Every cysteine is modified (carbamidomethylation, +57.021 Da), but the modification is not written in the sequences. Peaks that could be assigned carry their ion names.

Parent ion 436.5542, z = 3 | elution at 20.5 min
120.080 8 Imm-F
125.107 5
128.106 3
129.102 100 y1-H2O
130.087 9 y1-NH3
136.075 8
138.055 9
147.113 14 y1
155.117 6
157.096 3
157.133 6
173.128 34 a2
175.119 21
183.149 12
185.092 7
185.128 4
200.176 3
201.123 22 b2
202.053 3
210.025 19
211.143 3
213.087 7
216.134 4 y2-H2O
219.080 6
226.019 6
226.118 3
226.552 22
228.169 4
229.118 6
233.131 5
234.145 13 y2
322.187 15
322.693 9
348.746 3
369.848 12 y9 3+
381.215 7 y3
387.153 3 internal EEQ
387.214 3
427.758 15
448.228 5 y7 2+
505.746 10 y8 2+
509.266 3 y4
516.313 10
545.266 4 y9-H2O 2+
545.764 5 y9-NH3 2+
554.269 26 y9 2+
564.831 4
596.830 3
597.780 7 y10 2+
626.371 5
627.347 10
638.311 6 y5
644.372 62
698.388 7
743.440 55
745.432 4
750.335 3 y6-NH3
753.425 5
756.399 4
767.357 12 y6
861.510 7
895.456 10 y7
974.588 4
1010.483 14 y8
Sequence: LSPDKEEQFSK (confidence 99%)
PTMs: none
Molecular formula: C57H90N14O21
Theoretical neutral mass: 1306.6405 Da
Precursor error: +0.2 ppm
Explained intensity: 46%
Cleavages seen: 10 of 10
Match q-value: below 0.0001
From protein: Polymerase with PALM domain, HD hydrolase domain and Zn ribbon (Ferpe_1517, H9UDJ2)
Position in protein: 371-381

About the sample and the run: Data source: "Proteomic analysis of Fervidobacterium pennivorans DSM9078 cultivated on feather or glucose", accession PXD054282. The sample originates from Fervidobacterium pennivorans DSM 9078. Experimental condition: strain: DSM 9078; genome: CP003260. Protease for the digest: trypsin. The instrument used was Orbitrap Exploris 480.